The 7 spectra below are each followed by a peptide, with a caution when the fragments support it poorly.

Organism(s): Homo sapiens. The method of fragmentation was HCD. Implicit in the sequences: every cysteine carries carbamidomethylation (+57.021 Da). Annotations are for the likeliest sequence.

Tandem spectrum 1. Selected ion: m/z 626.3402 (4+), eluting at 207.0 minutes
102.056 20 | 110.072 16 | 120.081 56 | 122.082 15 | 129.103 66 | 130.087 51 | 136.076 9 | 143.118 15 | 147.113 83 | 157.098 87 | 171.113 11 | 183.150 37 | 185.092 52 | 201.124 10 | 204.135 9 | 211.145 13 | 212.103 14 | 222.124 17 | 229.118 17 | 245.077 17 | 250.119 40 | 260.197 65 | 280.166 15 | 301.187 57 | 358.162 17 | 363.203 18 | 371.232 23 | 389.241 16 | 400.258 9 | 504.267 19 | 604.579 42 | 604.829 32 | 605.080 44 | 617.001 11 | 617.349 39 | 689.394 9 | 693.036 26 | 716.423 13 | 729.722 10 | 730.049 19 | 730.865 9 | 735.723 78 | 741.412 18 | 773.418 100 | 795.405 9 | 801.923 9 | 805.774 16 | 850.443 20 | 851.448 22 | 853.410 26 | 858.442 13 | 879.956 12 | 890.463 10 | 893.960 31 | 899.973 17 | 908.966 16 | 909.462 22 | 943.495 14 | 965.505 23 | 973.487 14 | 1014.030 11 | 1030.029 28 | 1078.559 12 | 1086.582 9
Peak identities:
mz,ion
147.113,y1 +K
260.197,y2 +L
389.241,y3 +E
504.267,y4 +D
617.349,y5 +L
716.423,y6 +V
689.394,y12++
617.001,y16+++
693.036,y18+++ +ID
735.723,y19+++ +Q
773.418,y20+++ +L
805.774,y21+++ +P
604.579,y21++++
185.092,b2 +SP
858.442,b15++
893.960,b16++ +A
943.495,b17++ +V
129.103,y1-H2O
130.087,y1-NH3
371.232,y3-H2O
280.166,b3-H2O
157.098,a2
143.118,int AV-CO
171.113,int AV
183.150,int PL-CO
201.124,int SI
211.145,int PL
229.118,int ID
245.077,int ED
358.162,int LDE
102.056,immonium E
120.081,immonium F
604.829,y21++++ iso1
605.080,y21++++ iso2
Plausible peptides:
1) SPLQIDRAEDRSIFSAVLDELK: 0.99
Elemental formula: C109H180N30O37; Neutral mass: 2501.332 Da

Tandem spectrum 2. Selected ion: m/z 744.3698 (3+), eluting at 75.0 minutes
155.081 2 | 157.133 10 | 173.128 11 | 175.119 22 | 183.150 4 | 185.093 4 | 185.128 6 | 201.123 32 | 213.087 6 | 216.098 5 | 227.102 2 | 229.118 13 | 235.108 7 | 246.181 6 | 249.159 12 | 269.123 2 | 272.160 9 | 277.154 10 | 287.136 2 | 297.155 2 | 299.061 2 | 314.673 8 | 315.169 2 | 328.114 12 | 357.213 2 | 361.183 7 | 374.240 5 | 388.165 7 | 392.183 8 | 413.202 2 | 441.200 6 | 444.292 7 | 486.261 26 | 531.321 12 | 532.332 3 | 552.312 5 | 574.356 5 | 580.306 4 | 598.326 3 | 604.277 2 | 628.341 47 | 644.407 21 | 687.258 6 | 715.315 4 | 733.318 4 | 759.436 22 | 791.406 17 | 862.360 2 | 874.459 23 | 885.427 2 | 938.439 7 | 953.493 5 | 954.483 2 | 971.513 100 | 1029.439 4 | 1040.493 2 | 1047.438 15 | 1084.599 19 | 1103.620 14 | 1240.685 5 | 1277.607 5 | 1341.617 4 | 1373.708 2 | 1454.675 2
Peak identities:
mz,ion
175.119,y1 +R
444.292,y4 +GVI
531.321,y5 +S
644.407,y6 +L
759.436,y7 +D
874.459,y8 +D
971.513,y9 +P
486.261,y9++
1084.599,y10 +L
1240.685,y12 +GV
185.128,b2 +AL
272.160,b3 +S
604.277,b6 +CTA
733.318,b7 +E
862.360,b8 +E
1047.438,b10 +QG
954.483,y9-NH3
157.133,a2
173.128,int LS-CO
185.093,int PD-CO
201.123,int LS
213.087,int PD
229.118,int DL
328.114,int PDD
357.213,int LSGV
441.200,int LPDD
Plausible peptides:
1) ALSCTAEEQGVLPDDLSGVIR selected as M+1: 0.90
Elemental formula: C93H156N26O35S; Neutral mass: 2230.088 Da (M+1 peak)

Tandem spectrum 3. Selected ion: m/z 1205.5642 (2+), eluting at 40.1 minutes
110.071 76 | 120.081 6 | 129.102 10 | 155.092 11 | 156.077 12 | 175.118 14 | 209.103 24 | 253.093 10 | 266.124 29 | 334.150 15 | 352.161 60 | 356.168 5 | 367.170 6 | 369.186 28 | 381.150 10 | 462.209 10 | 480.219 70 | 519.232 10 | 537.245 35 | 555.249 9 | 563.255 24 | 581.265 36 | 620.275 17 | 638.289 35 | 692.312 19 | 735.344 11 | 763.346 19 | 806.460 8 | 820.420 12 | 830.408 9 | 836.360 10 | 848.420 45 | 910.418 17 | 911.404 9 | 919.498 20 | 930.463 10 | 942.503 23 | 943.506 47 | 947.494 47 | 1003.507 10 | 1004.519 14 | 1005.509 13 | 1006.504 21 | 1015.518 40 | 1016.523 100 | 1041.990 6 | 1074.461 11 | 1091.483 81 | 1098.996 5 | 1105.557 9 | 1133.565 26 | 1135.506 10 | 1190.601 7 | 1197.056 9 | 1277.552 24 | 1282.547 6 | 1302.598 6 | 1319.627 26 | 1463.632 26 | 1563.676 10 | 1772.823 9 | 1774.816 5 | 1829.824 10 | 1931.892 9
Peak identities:
mz,ion
537.245,y4
836.360,y7 +NGQ
1091.483,y10 +PGT
1277.552,y12 +GE
1463.632,y13 +W
1772.823,y16 +PIV
1829.824,y17 +G
352.161,b3 +VDH
480.219,b4 +Q
581.265,b5 +T
638.289,b6 +G
735.344,b7 +P
848.420,b8 +I
947.494,b9 +V
1133.565,b10 +W
1190.601,b11 +G
1319.627,b12 +E
519.232,y4-H2O
1074.461,y10-NH3
334.150,b3-H2O
462.209,b4-H2O
563.255,b5-H2O
620.275,b6-H2O
830.408,b8-H2O
930.463,b9-NH3
1302.598,b12-NH3
919.498,a9
1197.056,precursor-NH3++
209.103,int HA
253.093,int DH
266.124,int HQ
356.168,int HAF
367.170,int HQT
381.150,int DHQ
555.249,int PGTNGQ
110.071,immonium H
120.081,immonium F
Plausible peptides:
1) VDHQTGPIVWGEPGTNGQHAFY: 0.99
Elemental formula: C109H152N30O33; Neutral mass: 2409.114 Da

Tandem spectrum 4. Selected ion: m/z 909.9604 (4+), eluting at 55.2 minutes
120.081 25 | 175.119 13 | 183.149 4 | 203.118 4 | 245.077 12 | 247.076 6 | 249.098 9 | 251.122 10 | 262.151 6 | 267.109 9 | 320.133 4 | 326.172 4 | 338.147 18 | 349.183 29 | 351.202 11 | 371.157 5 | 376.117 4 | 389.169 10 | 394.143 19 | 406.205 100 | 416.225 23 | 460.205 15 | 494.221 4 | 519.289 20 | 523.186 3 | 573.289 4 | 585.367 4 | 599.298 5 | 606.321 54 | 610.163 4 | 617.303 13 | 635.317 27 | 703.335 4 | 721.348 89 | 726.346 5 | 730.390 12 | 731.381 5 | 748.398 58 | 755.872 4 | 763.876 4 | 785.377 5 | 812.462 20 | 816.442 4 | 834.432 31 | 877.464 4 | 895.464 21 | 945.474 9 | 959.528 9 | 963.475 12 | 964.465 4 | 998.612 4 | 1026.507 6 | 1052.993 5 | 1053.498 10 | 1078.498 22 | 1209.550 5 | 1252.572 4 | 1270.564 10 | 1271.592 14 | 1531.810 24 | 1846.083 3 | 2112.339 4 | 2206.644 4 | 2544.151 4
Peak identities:
mz,ion
175.119,y1 +R
262.151,y2 +S
349.183,y3 +S
406.205,y4 +G
519.289,y5 +I
606.321,y6 +S
721.348,y7 +D
834.432,y8 +I
963.475,y9 +E
1078.498,y10 +D
1209.550,y11 +M
703.335,y7-H2O
726.346,y13-H2O++
245.077,int DE
247.076,int MD
249.098,int EH-H2O
267.109,int EH
320.133,int EHA-H2O
338.147,int EHA
376.117,int MDE
394.143,int FMD
523.186,int FMDE
120.081,immonium F
Plausible peptides:
1) GARMVRELFVM[Oxidation]AREHAPSIIFMDEIDSIGSSR: 0.55
2) GARM[Oxidation]VRELFVMAREHAPSIIFMDEIDSIGSSR: 0.35
These differ only in where the modification sits.
Neutral mass: 3635.812 Da

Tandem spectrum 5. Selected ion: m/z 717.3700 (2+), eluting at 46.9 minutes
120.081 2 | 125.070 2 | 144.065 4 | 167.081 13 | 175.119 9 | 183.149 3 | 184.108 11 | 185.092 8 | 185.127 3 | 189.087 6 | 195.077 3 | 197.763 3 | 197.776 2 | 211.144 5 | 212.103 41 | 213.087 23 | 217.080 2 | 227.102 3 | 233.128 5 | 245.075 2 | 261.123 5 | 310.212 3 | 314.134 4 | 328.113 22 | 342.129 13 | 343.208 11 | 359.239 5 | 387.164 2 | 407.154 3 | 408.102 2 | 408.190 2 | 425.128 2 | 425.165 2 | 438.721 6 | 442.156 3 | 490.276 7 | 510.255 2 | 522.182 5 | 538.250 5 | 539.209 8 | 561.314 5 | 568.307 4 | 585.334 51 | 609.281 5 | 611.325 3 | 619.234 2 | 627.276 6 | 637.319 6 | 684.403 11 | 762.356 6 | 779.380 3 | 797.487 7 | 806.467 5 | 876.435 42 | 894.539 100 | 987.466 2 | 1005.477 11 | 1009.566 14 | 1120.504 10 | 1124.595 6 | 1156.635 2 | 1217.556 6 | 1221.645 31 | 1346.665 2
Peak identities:
mz,ion
175.119,y1 +R
359.239,y3 +IA
585.334,y5 +PE
684.403,y6 +V
797.487,y7 +L
894.539,y8 +P
1009.566,y9 +D
1124.595,y10 +D
1221.645,y11 +P
611.325,y11++
213.087,b2 +PN[Deamidated]
425.165,b4 +PD
568.307,y5-NH3
195.077,b2-H2O
407.154,b4-H2O
522.182,b5-H2O
619.234,b6-H2O
185.092,a2
183.149,int PL-CO
185.127,int IA
211.144,int PL
227.102,int PE
310.212,int PLV
328.113,int N[Deamidated]PD
538.250,int PDDPL
637.319,int PDDPLV
Plausible peptides:
1) PN[Deamidated]PDDPLVPEIAR: 0.90
2) PNPDDPLVPEIAR selected as M+1: 0.05
The extra dalton could be deamidation or an isotope peak.
Elemental formula: C63H100N16O22; Neutral mass: 1432.725 Da

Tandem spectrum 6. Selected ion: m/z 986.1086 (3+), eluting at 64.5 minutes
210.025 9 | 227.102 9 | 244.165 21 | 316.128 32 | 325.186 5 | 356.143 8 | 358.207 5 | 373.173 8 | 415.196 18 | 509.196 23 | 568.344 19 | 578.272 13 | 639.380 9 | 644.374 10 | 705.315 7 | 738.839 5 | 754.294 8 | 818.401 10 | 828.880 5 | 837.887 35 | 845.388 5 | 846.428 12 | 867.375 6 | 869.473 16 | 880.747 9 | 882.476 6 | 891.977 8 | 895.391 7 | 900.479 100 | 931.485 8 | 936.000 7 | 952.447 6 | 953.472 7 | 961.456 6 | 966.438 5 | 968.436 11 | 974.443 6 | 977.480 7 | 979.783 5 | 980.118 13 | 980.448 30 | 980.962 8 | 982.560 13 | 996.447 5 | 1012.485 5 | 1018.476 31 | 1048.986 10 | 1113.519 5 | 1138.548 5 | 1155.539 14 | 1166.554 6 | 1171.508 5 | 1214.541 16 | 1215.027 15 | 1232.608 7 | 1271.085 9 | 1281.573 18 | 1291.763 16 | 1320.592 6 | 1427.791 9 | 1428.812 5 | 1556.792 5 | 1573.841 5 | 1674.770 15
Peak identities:
mz,ion
644.374,y5
846.428,y7 +SD
961.456,y8 +D
1018.476,y9 +G
1155.539,y10 +H
578.272,y10++
738.839,y13++ +GTY
1674.770,y15 +PT
837.887,y15++
895.391,y16++ +D
980.448,y18++ +GI
1048.986,y19++ +H
1113.519,y20++ +E
1214.541,y22++ +SD
1271.085,y23++ +I
1320.592,y24++ +V
880.747,y24+++
316.128,b2 +WE
415.196,b3 +V
996.447,b8
1166.554,b10 +GI
1281.573,b11 +D
828.880,y15-H2O++
1138.548,a10
979.783,precursor-H2O+++
980.118,precursor-NH3+++
Plausible peptides:
1) WEVISDEHGIDPTGTYHGDSDLQLDR selected as M+1: 0.90
Elemental formula: C127H187N35O47; Neutral mass: 2955.304 Da (M+1 peak)

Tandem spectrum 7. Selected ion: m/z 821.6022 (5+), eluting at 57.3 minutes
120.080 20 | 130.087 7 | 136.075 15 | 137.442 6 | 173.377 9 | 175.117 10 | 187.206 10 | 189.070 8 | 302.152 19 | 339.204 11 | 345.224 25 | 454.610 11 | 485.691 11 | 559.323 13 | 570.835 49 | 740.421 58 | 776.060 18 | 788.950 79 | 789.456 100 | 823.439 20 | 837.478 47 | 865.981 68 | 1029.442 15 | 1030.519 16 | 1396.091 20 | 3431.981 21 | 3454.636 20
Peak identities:
mz,ion
175.117,y1 +R
570.835,y10++
740.421,y13++ +PEL
788.950,y14++ +P
837.478,y15++ +P
865.981,y16++ +G
3454.636,b31-NH3
189.070,int MG
302.152,int MGL
120.080,immonium F
136.075,immonium Y
789.456,y14++ iso1
Plausible peptides:
1) SDVPCNYHLSYTCKMGLVSCGPPPELPLAQVFGRPR selected as M+1: 0.60
Neutral mass: 4102.975 Da (M+1 peak)